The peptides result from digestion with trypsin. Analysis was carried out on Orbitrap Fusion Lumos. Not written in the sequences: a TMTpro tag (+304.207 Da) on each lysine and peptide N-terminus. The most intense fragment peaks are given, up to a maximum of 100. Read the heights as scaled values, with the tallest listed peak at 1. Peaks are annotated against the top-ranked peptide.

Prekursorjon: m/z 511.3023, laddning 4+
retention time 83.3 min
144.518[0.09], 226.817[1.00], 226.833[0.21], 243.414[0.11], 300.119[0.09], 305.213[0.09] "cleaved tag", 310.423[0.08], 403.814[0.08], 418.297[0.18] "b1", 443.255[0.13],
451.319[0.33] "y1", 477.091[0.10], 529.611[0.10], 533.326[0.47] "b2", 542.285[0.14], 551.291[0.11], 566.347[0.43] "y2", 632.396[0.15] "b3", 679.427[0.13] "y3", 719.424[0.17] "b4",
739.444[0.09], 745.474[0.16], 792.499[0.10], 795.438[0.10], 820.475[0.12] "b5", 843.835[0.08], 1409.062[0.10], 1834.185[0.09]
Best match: LDVSTTESLLIDK
Confidence in the match: secure, 99%
Modifications: only the fixed ones; Formula: C78[13C]14H158N16[15N]4O30; Intensity explained: 41%; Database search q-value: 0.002